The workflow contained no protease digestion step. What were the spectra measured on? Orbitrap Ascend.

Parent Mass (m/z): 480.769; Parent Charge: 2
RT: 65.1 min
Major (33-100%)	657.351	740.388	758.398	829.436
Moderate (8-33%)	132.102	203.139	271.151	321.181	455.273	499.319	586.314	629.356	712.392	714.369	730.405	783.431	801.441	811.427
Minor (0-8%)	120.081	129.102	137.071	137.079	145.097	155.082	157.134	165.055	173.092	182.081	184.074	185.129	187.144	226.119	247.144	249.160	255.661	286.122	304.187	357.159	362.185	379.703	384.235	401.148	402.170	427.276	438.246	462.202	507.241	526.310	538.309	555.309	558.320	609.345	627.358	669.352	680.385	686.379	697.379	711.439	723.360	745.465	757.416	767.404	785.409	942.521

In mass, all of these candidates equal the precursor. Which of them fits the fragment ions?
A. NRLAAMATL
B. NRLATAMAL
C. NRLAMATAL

NRLAMATAL, candidate C. Looking at matched b and y ions, we get 8 for A, 9 for B and 11 for C.

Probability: 99%
Annotation: 740.39 -> b7-H2O; 758.40 -> b7; 829.44 -> b8; 657.35 -> b6; 586.31 -> b5; 801.44 -> a8; 203.14 -> y2; 730.41 -> a7; 132.10 -> y1; 455.27 -> b4; 629.36 -> a6; 811.43 -> b8-H2O; 271.15 -> b2; 145.10 -> int. AT-CO; 173.09 -> int. AT; 558.32 -> a5; 379.70 -> b7(2+); 155.08 -> int. AT-H2O; 304.19 -> y3; 438.25 -> b4-NH3; 427.28 -> a4; 384.24 -> b3; 185.13 -> y2-H2O